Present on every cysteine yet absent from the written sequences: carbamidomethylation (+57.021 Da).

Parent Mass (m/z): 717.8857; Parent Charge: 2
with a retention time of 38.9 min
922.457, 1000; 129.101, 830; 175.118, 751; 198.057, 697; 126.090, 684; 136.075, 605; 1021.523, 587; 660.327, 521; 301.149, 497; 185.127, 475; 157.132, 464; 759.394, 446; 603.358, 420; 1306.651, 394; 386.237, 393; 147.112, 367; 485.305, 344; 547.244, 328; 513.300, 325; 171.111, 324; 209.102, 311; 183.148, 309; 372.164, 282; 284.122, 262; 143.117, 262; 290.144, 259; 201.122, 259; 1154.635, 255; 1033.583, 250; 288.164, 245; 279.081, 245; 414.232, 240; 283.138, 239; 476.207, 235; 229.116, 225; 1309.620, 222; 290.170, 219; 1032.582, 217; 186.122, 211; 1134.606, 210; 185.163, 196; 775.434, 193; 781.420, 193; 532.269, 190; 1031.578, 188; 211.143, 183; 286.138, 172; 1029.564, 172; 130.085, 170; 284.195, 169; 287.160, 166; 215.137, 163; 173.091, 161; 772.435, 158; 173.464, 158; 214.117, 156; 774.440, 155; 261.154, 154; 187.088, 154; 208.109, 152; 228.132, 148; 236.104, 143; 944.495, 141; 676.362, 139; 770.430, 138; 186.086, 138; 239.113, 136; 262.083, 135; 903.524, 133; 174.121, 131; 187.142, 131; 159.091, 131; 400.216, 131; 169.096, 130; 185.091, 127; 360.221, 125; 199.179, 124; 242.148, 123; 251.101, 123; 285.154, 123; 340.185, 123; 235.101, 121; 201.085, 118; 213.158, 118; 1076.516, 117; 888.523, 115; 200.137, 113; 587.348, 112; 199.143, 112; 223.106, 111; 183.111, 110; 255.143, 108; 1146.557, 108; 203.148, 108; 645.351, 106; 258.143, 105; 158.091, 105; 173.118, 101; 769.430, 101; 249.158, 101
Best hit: KGDIVYVLAGEDR
Certainty: 99%
Modifications: none; Elemental formula: C63H103N17O21; Matched intensity: 38%; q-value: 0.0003; Neutral mass: 1433.757 Da; Order taken from the database: G10-E11
Assigned peaks:
- 136.075: Imm-Y
- 158.091: y1-17
- 169.096: b2-17
- 175.118: y1
- 186.122: b2
- 242.148: internal-LAG
- 283.138: b3-18
- 284.122: b3-17
- 284.195: internal-VLA
- 286.138: internal-GDI
- 290.144: y2
- 301.149: b3
- 386.237: a4
- 414.232: b4
- 476.207: y4
- 485.305: a5
- 513.300: b5
- 547.244: y5
- 660.327: y6
- 676.362: b6
- 759.394: y7
- 775.434: b7
- 922.457: y8
- 1021.523: y9
- 1134.606: y10
- 1306.651: y12
Further peaks fit a co-eluting peptide: M[+15.9949]MPIEVEVQVNK, 2+, precursor 716.86. Ions: y1 147.112, y2 261.154, b2 279.081, y3 360.221, y5 587.348, y8 944.495, y10 1154.635

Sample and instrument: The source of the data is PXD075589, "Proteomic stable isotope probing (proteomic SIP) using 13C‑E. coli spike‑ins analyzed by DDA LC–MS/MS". Conditions of this sample: organism: mouse gut microbiome with Escherichia coli spike-in; material: feces peptides spiked with E. coli peptides; treatment: 13C-labeled E. coli peptide spike-in; dose: 50 atom% 13C. The proteins had been digested by trypsin. These are HCD spectra acquired on Orbitrap Fusion.